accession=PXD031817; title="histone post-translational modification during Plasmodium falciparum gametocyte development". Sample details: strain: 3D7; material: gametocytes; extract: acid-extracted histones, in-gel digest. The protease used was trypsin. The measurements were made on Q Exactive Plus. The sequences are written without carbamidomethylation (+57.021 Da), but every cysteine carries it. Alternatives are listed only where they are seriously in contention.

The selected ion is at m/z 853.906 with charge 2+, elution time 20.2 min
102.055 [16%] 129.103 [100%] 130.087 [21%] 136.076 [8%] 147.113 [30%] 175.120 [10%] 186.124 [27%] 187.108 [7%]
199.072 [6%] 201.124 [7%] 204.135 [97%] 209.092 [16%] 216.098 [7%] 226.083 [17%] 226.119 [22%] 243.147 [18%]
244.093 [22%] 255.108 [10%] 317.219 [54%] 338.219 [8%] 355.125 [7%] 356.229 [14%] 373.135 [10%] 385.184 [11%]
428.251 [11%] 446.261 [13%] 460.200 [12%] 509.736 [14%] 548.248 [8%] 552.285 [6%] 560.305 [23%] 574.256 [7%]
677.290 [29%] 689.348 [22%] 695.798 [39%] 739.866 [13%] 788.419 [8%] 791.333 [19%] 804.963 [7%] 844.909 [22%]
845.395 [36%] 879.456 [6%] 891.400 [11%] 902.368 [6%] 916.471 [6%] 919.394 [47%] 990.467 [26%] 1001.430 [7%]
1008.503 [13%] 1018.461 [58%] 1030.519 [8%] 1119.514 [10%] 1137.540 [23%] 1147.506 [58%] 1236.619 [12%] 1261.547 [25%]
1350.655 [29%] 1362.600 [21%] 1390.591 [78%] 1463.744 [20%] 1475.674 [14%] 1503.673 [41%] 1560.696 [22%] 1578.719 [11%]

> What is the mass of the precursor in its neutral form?
Computed: 1705.797 Da. Method: (m/z − 1.00728) × 2.

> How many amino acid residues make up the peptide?
14 residues in total.

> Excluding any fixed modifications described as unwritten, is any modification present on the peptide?
Yes, this peptide carries acetylation on the N-terminus.

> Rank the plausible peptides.
  (ac)-ADRYENQVENELGK	99%

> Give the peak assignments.
147.113 [y1], 204.135 [y2], 317.219 [y3], 446.261 [y4], 560.305 [y5], 689.348 [y6], 788.419 [y7], 916.471 [y8], 1030.519 [y9], 739.866 [y12 2+], 385.184 [b3], 548.248 [b4], 677.290 [b5], 791.333 [b6], 919.394 [b7], 460.200 [b7 2+], 1018.461 [b8], 509.736 [b8 2+], 1147.506 [b9], 574.256 [b9 2+], 1261.547 [b10], 1390.591 [b11], 695.798 [b11 2+], 1503.673 [b12], 1560.696 [b13], 129.103 [y1-H2O], 130.087 [y1-NH3], 186.124 [y2-H2O], 187.108 [y2-NH3], 428.251 [y4-H2O], 902.368 [b7-NH3], 1001.430 [b8-NH3], 891.400 [a7], 990.467 [a8], 1119.514 [a9], 1362.600 [a11], 1475.674 [a12], 845.395 [precursor-NH3 2+], 216.098 [int. EN-CO], 226.083 [int. EN-H2O], 244.093 [int. EN], 355.125 [int. ENE-H2O], 373.135 [int. ENE], 102.055 [Imm-E], 136.076 [Imm-Y]
Probably co-isolated: NKLNVEEEVVTFER (2+, m/z 853.44): 175.120 [y1], 243.147 [b2], 356.229 [b3], 879.456 [y7], 1008.503 [y8], 1137.540 [y9], 1236.619 [y10], 1350.655 [y11], 1463.744 [y12]